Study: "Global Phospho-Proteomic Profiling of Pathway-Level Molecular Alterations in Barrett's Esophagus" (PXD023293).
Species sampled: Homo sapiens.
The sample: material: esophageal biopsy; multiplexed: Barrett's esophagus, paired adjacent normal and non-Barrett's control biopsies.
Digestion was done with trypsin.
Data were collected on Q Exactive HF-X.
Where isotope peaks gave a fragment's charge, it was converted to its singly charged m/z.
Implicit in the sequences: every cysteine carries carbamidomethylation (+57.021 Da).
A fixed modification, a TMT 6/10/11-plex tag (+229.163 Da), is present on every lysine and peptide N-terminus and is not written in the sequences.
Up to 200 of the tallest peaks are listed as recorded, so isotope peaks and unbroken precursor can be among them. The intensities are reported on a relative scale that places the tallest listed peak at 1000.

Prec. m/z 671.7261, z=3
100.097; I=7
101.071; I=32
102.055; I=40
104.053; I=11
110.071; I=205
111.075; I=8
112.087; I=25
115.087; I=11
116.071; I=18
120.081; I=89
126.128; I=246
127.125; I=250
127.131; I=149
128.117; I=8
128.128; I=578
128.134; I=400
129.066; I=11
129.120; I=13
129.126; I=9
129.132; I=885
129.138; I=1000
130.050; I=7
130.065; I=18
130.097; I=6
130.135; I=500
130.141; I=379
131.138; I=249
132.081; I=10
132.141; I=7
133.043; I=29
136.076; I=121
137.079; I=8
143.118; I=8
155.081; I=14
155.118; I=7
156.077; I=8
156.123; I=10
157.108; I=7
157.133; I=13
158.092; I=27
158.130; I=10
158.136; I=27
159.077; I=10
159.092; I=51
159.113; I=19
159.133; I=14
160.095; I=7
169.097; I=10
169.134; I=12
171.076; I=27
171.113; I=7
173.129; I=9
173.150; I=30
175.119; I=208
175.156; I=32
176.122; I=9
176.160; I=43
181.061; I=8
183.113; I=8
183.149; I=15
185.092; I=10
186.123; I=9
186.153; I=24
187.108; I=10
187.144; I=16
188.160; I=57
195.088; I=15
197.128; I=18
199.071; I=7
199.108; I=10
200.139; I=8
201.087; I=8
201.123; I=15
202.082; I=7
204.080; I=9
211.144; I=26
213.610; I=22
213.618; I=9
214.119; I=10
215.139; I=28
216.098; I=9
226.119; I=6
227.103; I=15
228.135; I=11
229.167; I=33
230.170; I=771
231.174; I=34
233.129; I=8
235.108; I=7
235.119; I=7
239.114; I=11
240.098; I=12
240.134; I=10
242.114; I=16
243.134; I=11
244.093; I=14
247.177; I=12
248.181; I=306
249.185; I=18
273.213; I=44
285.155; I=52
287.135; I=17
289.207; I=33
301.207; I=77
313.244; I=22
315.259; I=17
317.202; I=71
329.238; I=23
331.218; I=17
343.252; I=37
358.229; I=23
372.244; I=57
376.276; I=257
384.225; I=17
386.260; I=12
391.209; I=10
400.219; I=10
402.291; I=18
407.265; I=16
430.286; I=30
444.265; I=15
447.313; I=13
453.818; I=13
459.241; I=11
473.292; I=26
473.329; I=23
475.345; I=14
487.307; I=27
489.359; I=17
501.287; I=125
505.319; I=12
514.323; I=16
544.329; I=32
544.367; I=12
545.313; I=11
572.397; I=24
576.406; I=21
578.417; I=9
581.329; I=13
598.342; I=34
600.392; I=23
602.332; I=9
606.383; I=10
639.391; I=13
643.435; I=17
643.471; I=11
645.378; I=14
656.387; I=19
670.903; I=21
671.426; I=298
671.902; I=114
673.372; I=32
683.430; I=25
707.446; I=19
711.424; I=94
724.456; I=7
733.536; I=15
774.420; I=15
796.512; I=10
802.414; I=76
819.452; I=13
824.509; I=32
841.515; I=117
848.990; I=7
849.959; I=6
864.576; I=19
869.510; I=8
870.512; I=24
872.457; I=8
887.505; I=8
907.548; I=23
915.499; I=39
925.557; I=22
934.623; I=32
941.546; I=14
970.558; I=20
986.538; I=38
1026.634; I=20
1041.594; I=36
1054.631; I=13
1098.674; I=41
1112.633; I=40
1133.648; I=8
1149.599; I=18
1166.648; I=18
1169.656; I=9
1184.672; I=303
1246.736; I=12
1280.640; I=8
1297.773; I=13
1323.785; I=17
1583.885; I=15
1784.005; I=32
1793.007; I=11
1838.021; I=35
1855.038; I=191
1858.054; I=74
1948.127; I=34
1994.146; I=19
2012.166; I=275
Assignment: SLNEELAYMKK
ID confidence: very high, 99%
Modified residues: only the fixed ones
Calculated mass: 2012.1585 Da
Error: -1.0 ppm
Explained intensity: 57%
Backbone bonds with an ion: 10 of 10
Observed mass: 2012.156 Da
Interpreted peaks:
102.055: imm(E)
104.053: imm(M)
126.128: reporter ion
127.125: reporter ion
127.131: reporter ion
128.128: reporter ion
128.134: reporter ion
129.126: reporter ion
129.132: reporter ion
129.138: reporter ion
130.135: reporter ion
130.141: reporter ion
131.138: reporter ion
132.141: reporter ion M+1
136.076: imm(Y)
137.079: imm(Y) M+1
230.170: intact tag
231.174: intact tag M+1
289.207: a1
317.202: b1
376.276: y1
402.291: a2
430.286: b2
514.323: y4++
544.329: b3
606.383: y6++
645.378: a4
673.372: b4
733.536: y2
774.420: a5
802.414: b5
819.452: b10++
848.990: y10++
864.576: y3
887.505: a6
915.499: b6
986.538: b7
1098.674: y5
1149.599: b8
1280.640: b9
1323.785: y7-NH3
1583.885: y9